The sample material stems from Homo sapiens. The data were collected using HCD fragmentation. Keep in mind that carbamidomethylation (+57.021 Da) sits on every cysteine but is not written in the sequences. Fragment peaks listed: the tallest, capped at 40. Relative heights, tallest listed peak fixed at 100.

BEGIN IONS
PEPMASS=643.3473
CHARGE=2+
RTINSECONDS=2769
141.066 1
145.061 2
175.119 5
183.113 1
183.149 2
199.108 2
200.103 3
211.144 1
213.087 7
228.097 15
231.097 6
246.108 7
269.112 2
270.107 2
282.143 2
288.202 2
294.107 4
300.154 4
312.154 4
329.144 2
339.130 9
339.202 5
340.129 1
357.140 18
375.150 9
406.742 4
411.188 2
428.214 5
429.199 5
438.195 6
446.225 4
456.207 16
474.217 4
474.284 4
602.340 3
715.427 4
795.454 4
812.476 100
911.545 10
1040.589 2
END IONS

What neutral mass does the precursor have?
Applying (m/z − 1.00728) × 2 yields 1284.680 Da.

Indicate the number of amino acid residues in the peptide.
It has 11 residues.

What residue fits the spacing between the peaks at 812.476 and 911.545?
The difference is 99.069, which corresponds to valine (V), residue mass 99.068.

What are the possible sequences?
1. SGTEVPLQWLR 0.99

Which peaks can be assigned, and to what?
y1 175.12 | y2 288.20 | y3 474.28 | y4 602.34 | y5 715.43 | y6 812.48 | y6 2+ 406.74 | y7 911.55 | y8 1040.59 | b2 145.06 | b3 246.11 | b4 375.15 | b5 474.22 | y6-NH3 795.45 | b3-H2O 228.10 | b4-H2O 357.14 | b5-H2O 456.21 | a5 446.23 | internal-PL-CO 183.15 | internal-PL 211.14 | internal-TE-H2O 213.09 | internal-TE 231.10 | internal-PLQ 339.20

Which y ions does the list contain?
y1, y2, y3, y4, y5, y6, y7 and y8.

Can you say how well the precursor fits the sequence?
Taking 643.3486 as the calculated m/z, the error equals -2.0 ppm.

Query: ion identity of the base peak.
That's y6 at m/z 812.476, in other words the last 6 residues (PLQWLR), charge 1+.